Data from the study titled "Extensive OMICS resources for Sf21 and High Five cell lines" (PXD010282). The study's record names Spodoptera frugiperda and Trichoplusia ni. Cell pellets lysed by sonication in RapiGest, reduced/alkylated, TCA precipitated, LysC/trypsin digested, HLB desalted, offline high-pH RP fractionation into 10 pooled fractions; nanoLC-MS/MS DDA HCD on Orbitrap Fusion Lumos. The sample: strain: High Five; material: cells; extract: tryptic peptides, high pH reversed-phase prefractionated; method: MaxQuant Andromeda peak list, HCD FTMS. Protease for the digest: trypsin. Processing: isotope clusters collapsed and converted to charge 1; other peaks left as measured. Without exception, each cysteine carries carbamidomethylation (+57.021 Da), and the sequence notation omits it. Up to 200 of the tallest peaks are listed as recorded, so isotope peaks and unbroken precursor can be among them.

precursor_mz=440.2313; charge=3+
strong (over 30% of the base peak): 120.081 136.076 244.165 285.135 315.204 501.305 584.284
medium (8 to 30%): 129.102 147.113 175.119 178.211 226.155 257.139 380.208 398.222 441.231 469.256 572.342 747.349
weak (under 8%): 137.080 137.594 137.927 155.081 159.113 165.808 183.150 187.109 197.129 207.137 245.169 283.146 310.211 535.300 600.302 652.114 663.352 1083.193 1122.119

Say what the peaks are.
147.113: y1
244.165: y2
315.204: y3
501.305: y5
572.342: y6
285.135: b2
398.222: b3
469.256: b4
584.284: b5
747.349: b6
129.102: y1-18
226.155: y2-18
380.208: b3-18
257.139: a2
159.113: int(SV-28)
187.109: int(SV)
120.081: F immonium
136.076: Y immonium
137.080: Y immonium iso1
245.169: y2 iso1

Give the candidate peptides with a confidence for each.
HFIADYASVAPK [99%]

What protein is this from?
E3 ubiquitin-protein ligase RMND5A isoform X1 (LOC126910724, A0A9R0DMU9, Spodoptera frugiperda), residues 97 to 108 (other genes whose proteins hold it: 2).